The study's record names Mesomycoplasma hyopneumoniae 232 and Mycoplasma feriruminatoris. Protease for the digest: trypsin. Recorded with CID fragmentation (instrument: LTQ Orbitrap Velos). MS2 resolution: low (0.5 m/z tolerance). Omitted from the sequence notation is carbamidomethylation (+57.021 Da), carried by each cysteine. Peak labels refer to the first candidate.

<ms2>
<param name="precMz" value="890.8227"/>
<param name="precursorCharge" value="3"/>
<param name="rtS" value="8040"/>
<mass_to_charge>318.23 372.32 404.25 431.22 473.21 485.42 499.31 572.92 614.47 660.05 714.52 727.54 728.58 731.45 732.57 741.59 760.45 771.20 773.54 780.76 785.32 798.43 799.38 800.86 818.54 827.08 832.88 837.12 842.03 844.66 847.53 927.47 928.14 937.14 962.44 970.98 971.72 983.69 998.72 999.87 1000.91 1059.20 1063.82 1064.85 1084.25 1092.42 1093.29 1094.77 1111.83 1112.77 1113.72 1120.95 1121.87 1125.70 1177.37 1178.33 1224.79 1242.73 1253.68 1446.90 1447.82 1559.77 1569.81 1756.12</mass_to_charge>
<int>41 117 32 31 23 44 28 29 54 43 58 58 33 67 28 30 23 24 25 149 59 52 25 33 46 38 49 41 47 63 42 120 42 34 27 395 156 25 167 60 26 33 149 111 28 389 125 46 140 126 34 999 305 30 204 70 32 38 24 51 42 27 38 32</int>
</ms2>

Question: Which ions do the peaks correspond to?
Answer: y3+ at 372.32, y4+ at 485.42, y5+ at 614.47, y6+ at 727.54, y7+ at 798.43, y9+ at 998.72, y10+ at 1111.83, y15++ at 827.08, y17++ at 927.47, y18++ at 970.98, y19++ at 1063.82, y20++ at 1092.42, y21++ at 1120.95, y22++ at 1177.37, b3+ at 318.23, b4+ at 431.22, b7+ at 731.45, b13++ at 660.05, b15+ at 1559.77, b15++ at 780.76, b16++ at 837.12, b18++ at 937.14, y10-NH3+ at 1094.77, b18-H2O++ at 928.14, y6+ M+1 at 728.58, b7+ M+1 at 732.57, y7+ M+1 at 799.38, y9+ M+1 at 999.87

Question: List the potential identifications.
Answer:
#1 FGLLGGWSAENDAQILLSALEIPKK 99%